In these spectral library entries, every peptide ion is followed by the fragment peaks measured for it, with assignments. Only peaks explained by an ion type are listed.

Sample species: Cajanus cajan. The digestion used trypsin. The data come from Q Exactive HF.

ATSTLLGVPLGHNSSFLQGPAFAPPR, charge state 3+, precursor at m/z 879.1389
[145.10, 13.3%] a2
[173.09, 22.1%] b2
[175.12, 18.2%] y1
[343.16, 23.0%] b4-18
[352.20, 15.8%] y3-17
[369.22, 81.1%] y3
[440.26, 31.7%] y4
[456.25, 17.0%] b5-18
[519.27, 13.6%] int PLGHN
[658.36, 12.5%] y6
[755.42, 55.6%] y7
[812.44, 96.3%] y8
[923.48, 13.9%] y9-17
[937.99, 15.0%] y18-18(2+)
[938.48, 25.3%] y18-17(2+)
[940.50, 46.4%] y9
[946.99, 100.0%] y18(2+)
[996.52, 12.4%] y19(2+)
[1025.04, 19.4%] b21(2+)
[1053.58, 33.4%] y10
[1200.65, 26.1%] y11
[1287.68, 23.3%] y12
[1374.72, 38.8%] y13
[1488.76, 46.5%] y14
[1625.83, 11.9%] y15
[1682.83, 17.1%] y16
Certainty: almost certain

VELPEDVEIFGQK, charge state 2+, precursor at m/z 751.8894
[130.09, 4.5%] y1-17
[147.11, 7.3%] y1
[199.11, 16.4%] int PE-28
[201.12, 52.6%] a2
[215.10, 1.9%] int DV
[227.10, 14.8%] int PE
[229.12, 100.0%] b2
[258.14, 1.8%] y2-17
[261.16, 1.8%] int IF
[275.17, 1.7%] y2
[332.19, 14.2%] y3
[333.16, 2.1%] int FGQ
[342.13, 26.6%] int PED
[342.20, 5.3%] b3
[344.15, 5.7%] int EDV
[441.20, 9.9%] int PEDV
[455.21, 1.9%] int LPED
[479.26, 35.2%] y4
[570.24, 21.9%] int PEDVE
[572.29, 1.9%] y10-18(2+)
[581.29, 30.5%] y10(2+)
[592.35, 19.1%] y5
[637.84, 1.7%] y11(2+)
[683.32, 16.2%] b6
[703.38, 2.5%] y6-18
[721.39, 24.3%] y6
[820.45, 15.3%] y7
[935.48, 36.6%] y8
[1046.51, 6.0%] y9-18
[1064.53, 26.4%] y9
[1143.57, 2.0%] y10-18
[1144.55, 2.1%] y10-17
[1161.58, 65.9%] y10
[1274.66, 7.0%] y11
Certainty: almost certain

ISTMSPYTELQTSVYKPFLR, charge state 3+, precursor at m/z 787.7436
[136.08, 19.4%] Imm-Y
[157.10, 21.5%] int SP-28
[173.13, 21.2%] a2
[175.12, 19.8%] y1
[183.11, 17.4%] b2-18
[185.09, 10.1%] int SP
[189.09, 9.4%] int ST
[201.12, 18.0%] b2
[205.10, 13.6%] int TM-28
[219.08, 10.5%] int MS
[231.10, 14.6%] int TE
[233.10, 14.7%] int TM
[233.13, 34.3%] int PY-28
[261.12, 21.0%] int PY
[284.16, 50.1%] b3-18
[302.12, 18.3%] int STM-18
[302.17, 10.0%] b3
[320.13, 10.7%] int STM
[344.16, 15.2%] int PYT-18
[348.15, 11.8%] int SPY
[362.17, 17.3%] int PYT
[491.21, 26.6%] int PYTE
[532.32, 100.0%] y4
[604.30, 15.5%] int PYTEL
[660.42, 34.6%] y5
[791.44, 23.6%] y13(2+)
[823.48, 62.7%] y6
[872.97, 9.8%] y14(2+)
[873.47, 12.5%] y14(2+) isotope
[912.49, 12.9%] y15-18(2+)
[921.49, 46.9%] y15(2+)
[922.55, 21.6%] y7
[965.01, 14.8%] y16(2+)
[965.51, 28.3%] y16(2+) isotope
[1009.58, 57.3%] y8
[1110.63, 85.8%] y9
[1238.69, 69.8%] y10
[1351.77, 42.6%] y11
[1480.82, 27.3%] y12
[1581.86, 32.7%] y13
Certainty: almost certain

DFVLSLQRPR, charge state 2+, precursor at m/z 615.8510
[158.09, 6.6%] y1-17
[173.13, 2.9%] int LS-28
[175.12, 24.9%] y1
[201.12, 7.0%] int LS
[219.15, 10.9%] int FV-28
[235.11, 91.1%] a2
[247.14, 3.7%] int FV
[263.10, 100.0%] b2
[272.17, 22.8%] y2
[362.17, 29.2%] b3
[378.73, 6.4%] y6(2+)
[411.25, 6.9%] y3-17
[435.27, 12.2%] y7(2+)
[484.80, 14.5%] y8(2+)
[539.30, 11.3%] y4-17
[556.33, 4.0%] y4
[558.34, 87.4%] y9(2+)
[606.85, 12.2%] parent-18(2+)
[607.34, 12.1%] parent-17(2+)
[652.39, 10.5%] y5-17
[669.41, 7.9%] y5
[739.42, 61.5%] y6-17
[756.45, 31.0%] y6
[852.51, 63.3%] y7-17
[869.53, 31.8%] y7
[951.57, 16.6%] y8-17
[968.60, 7.4%] y8
Certainty: almost certain

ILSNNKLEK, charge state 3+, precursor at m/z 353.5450
[130.09, 61.5%] y1-17
[147.11, 60.2%] y1
[173.13, 29.7%] int LS-28
[199.18, 64.8%] a2
[201.12, 10.8%] int LS
[202.08, 35.9%] int SN
[227.18, 9.5%] b2
[229.09, 9.5%] int NN
[243.15, 23.5%] int NK
[258.15, 39.6%] y2-18
[276.16, 27.0%] y2
[316.13, 9.8%] int SNN
[356.23, 19.4%] int NKL
[357.19, 8.8%] int NNK
[364.70, 11.8%] y6-17(2+)
[373.21, 16.2%] y6(2+)
[389.24, 42.9%] y3
[416.73, 61.9%] y7(2+)
[444.22, 10.7%] int SNNK
[470.27, 13.3%] int NNKL
[473.27, 13.9%] y8(2+)
[485.27, 15.5%] int NKLE
[517.33, 28.7%] y4
[614.35, 19.5%] y5-17
[631.38, 50.4%] y5
[670.39, 7.5%] b6
[728.39, 17.2%] y6-17
[745.42, 41.9%] y6
[815.43, 22.0%] y7-17
[832.45, 100.0%] y7
Certainty: almost certain

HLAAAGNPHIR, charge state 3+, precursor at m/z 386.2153
[143.08, 16.5%] int AA
[157.13, 11.2%] int LA-28
[158.09, 10.2%] y1-17
[175.12, 44.5%] y1
[185.13, 11.5%] int LA
[207.12, 4.4%] int PH-28
[213.13, 18.1%] y3(2+)
[223.16, 75.6%] a2
[235.12, 28.6%] int PH
[251.15, 59.3%] b2
[261.66, 28.4%] y4(2+)
[269.12, 3.0%] int GNP
[271.18, 4.8%] y2-17
[288.20, 47.6%] y2
[304.18, 27.6%] b3-18
[322.19, 11.9%] b3
[365.23, 3.3%] a4
[382.71, 4.9%] y7(2+)
[393.22, 27.6%] b4
[408.23, 9.4%] y3-17
[425.26, 52.8%] y3
[464.26, 12.9%] b5
[493.29, 9.8%] a6
[503.27, 3.0%] b6-18
[505.29, 13.3%] y4-17
[521.28, 17.4%] b6
[522.32, 100.0%] y4
[607.33, 3.0%] a7
[635.33, 5.4%] b7
[636.36, 5.0%] y5
[676.35, 3.9%] y6-17
[693.38, 35.4%] y6
[747.39, 3.1%] y7-17
[764.42, 27.1%] y7
[835.45, 18.5%] y8
[906.49, 4.1%] y9
Certainty: almost certain